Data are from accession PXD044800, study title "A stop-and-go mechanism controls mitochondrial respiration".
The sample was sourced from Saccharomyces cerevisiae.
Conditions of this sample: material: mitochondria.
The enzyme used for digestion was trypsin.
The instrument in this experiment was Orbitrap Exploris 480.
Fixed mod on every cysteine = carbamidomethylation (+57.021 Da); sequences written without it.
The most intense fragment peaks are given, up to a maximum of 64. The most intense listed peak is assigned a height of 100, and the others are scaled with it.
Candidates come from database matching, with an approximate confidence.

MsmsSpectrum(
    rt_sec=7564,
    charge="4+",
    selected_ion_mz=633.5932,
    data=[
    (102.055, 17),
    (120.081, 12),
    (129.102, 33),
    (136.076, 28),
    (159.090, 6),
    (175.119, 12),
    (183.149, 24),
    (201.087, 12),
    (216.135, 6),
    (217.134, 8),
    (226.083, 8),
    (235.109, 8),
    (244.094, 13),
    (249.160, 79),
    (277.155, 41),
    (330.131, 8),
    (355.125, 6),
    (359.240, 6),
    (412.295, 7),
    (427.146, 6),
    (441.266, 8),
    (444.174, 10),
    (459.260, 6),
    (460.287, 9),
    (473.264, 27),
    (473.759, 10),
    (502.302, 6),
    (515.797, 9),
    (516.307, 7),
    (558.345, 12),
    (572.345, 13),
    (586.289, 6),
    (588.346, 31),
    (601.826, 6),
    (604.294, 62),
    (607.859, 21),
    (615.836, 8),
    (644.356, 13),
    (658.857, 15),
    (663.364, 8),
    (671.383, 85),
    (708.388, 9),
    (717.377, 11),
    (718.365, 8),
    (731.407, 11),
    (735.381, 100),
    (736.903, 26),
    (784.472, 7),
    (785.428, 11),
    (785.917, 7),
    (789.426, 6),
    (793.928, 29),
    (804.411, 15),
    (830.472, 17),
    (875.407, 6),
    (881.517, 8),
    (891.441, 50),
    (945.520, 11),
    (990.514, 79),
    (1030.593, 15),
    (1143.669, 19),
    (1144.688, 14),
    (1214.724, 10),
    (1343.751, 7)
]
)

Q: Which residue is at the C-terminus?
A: R, arginine.

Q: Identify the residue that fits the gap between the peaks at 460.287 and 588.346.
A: Gap 128.059: glutamine (Q), residue mass 128.059.

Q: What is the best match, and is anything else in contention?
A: KLGLKFDDLIAEENPIM[Oxidation]QTALR
Assignment confidence: near certain, 99%
Runners-up: none in contention

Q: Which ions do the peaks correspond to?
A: 175.119 y1 +R | 359.240 y3 +AL | 460.287 y4 +T | 588.346 y5 +Q | 735.381 y6 +M[Oxidation] | 945.520 y8 +PI | 473.264 y8(2+) | 412.295 b4 | 459.260 b8(2+) | 1030.593 b9 +L | 515.797 b9(2+) | 1143.669 b10 +I | 572.345 b10(2+) | 1214.724 b11 +A | 607.859 b11(2+) | 1343.751 b12 +E | 736.903 b13(2+) +E | 793.928 b14(2+) +N | 671.383 y6-CH4SO | 717.377 y6-H2O | 718.365 y6-NH3 | 881.517 y8-CH4SO | 441.266 y8-CH4SO(2+) | 586.289 y10-NH3(2+) | 784.472 b7-H2O | 330.131 int AEE | 444.174 int AEEN | 102.055 E immonium | 120.081 F immonium

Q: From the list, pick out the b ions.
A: b4, b8, b9, b10, b11, b12, b13 and b14.

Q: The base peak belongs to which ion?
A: Peak at m/z 735.381, assigned y6: the last 6 residues (MQTALR), charge 1+.